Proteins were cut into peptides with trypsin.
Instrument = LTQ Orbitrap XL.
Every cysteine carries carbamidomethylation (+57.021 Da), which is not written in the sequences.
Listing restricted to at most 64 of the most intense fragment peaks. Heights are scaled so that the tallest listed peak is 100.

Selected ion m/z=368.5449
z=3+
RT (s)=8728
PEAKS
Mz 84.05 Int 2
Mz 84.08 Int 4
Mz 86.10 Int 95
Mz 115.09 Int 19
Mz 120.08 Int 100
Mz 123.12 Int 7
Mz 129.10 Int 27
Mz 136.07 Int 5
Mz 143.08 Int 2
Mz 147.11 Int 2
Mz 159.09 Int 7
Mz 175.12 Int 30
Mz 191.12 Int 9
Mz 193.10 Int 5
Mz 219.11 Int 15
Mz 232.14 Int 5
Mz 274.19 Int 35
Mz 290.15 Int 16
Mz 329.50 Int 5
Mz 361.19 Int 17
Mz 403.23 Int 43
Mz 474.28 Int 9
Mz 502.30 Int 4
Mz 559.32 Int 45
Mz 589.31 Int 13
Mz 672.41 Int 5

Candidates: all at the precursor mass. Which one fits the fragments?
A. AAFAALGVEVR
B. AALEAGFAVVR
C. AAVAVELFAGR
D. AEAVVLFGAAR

Select A (AAFAALGVEVR). For the b and y ions, the match counts are 9 for A, 3 for B, 3 for C and 1 for D.

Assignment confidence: confident
Peaks accounted for: {"immonium E-H2O": 84.05, "immonium L/I": 86.10, "a2": 115.09, "immonium F": 120.08, "b2": 143.08, "y1": 175.12, "internal AF-CO": 191.12, "internal AF": 219.11, "y2": 274.19, "b3": 290.15, "b4": 361.19, "y3": 403.23, "y4": 502.30, "y5": 559.32, "y6": 672.41}